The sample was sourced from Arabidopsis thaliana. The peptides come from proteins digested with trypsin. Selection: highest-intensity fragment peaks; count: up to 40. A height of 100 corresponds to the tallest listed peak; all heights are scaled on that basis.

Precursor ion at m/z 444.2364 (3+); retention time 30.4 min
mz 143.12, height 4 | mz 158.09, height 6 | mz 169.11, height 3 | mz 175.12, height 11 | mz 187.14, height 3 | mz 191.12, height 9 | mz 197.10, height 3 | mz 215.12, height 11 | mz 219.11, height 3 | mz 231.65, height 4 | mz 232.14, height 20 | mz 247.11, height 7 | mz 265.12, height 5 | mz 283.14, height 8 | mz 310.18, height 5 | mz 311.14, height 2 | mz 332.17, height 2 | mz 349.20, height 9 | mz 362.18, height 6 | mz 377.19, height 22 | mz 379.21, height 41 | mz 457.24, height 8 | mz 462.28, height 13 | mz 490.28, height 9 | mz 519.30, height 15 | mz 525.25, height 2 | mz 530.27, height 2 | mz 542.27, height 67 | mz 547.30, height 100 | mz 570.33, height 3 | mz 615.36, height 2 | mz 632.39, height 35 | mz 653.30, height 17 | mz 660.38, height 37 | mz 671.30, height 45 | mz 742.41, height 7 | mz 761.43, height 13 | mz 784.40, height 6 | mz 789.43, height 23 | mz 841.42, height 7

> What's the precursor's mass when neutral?
Using (m/z − 1.00728) × 3, the mass is 1329.687 Da.

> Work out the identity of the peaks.
y1 +R = 175.12 | y2 +G = 232.14 | y3 +F = 379.21 | y4 +Y = 542.27 | y6 +LE = 784.40 | y7 +G = 841.42 | b3 +RGY = 377.19 | b4 +I = 490.28 | b5 +G = 547.30 | b6 +L = 660.38 | b7 +E = 789.43 | y1-NH3 = 158.09 | y3-NH3 = 362.18 | y4-NH3 = 525.25 | y5-H2O = 653.30 | b2-NH3 = 197.10 | b5-NH3 = 530.27 | a3 = 349.20 | a4 = 462.28 | a5 = 519.30 | a6 = 632.39 | a7 = 761.43 | int YF-CO = 283.14 | int YF = 311.14

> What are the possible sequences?
1. RGYIGLEYFGR: almost certain, 99%

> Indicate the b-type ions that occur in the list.
b3, b4, b5, b6 and b7.